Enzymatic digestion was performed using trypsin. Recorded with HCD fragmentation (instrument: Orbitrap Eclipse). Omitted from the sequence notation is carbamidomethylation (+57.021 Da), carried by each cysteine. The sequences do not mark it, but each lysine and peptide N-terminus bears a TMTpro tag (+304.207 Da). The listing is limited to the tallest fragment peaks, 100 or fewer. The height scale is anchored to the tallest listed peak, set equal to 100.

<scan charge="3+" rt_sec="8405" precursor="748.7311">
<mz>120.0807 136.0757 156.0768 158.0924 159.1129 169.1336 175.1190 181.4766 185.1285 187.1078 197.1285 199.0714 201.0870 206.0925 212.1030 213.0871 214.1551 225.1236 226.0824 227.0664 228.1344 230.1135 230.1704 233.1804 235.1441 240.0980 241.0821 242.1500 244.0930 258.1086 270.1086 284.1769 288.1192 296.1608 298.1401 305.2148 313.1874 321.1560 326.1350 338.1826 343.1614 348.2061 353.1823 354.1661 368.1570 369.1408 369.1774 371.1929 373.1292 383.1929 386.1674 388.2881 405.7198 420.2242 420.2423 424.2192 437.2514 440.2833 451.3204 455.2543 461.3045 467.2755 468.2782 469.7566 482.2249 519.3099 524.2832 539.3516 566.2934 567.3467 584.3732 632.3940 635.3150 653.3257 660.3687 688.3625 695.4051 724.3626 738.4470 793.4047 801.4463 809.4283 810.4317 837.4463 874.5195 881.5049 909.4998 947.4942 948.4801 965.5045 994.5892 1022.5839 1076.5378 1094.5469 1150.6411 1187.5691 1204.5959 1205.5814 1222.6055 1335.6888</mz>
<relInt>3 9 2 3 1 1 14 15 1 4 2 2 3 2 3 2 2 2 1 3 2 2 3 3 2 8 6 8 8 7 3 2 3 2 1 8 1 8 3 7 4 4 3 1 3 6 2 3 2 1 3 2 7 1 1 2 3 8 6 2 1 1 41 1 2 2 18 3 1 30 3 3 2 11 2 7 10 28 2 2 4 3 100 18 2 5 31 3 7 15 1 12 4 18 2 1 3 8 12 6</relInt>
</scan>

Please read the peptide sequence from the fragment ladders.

The 3+ precursor ion, m/z 748.7311, has neutral mass 2243.171 Da.

y series, read from the C-terminus, beginning at water plus a proton (19.018):
y1 175.1190: +156.1012 = R
y2 338.1826: +163.0636 = Y
y3 437.2514: +99.0688 = V
y4 524.2832: +87.0318 = S
y5 653.3257: +129.0425 = E
y6 724.3626: +71.0369 = A
y7 837.4463: +113.0837 = L/I
y8 965.5045: +128.0582 = Q
y9 1094.5469: +129.0424 = E
y10 1222.6055: +128.0586 = Q
y11 1335.6888: +113.0833 = L/I
Delta (MH+ - last y): 908.49 = a gap that this step does not resolve

b ladder from the N-terminus, baseline proton = 1.007:
b1 468.2782: +467.2709 = Y with the terminal +304.21
b2 567.3467: +99.0685 = V
b3 695.4051: +128.0584 = Q
b4 810.4317: +115.0266 = D
b5 909.4998: +99.0681 = V
b6 1022.5839: +113.0841 = L/I
b7 1150.6411: +128.0572 = Q

Match = YVQDVLQEQLAESVYR, mass (calc.) = 2243.176 Da. The ladders do not distinguish L from I.

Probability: 0.99
Fragment annotation: 175.1190 is y1, 338.1826 is y2, 437.2514 is y3, 524.2832 is y4, 653.3257 is y5, 724.3626 is y6, 837.4463 is y7, 965.5045 is y8, 1094.5469 is y9, 1222.6055 is y10, 1335.6888 is y11, 468.2782 is b1, 567.3467 is b2, 695.4051 is b3, 810.4317 is b4, 909.4998 is b5, 1022.5839 is b6, 1150.6411 is b7, 158.0924 is y1-NH3, 321.1560 is y2-NH3, 420.2242 is y3-NH3, 635.3150 is y5-H2O, 947.4942 is y8-H2O, 948.4801 is y8-NH3, 1076.5378 is y9-H2O, 1204.5959 is y10-H2O, 1205.5814 is y10-NH3, 793.4047 is b4-NH3, 440.2833 is a1, 539.3516 is a2, 881.5049 is a5, 994.5892 is a6, 159.1129 is int(SV-CO), 185.1285 is int(LA), 187.1078 is int(SV), 201.0870 is int(AE), 214.1551 is int(LQ-CO), 228.1344 is int(VQ), 230.1135 is int(QE-CO), 240.0980 is int(QE-H2O), 242.1500 is int(LQ), 244.0930 is int(QD), 258.1086 is int(QE), 270.1086 is int(AES-H2O), 288.1192 is int(AES), 313.1874 is int(QLA), 343.1614 is int(VQD), 353.1823 is int(LQE-H2O), 368.1570 is int(QEQ-H2O), 371.1929 is int(LQE), 386.1674 is int(QEQ), 136.0757 is Y immonium, 305.2148 is cleaved tag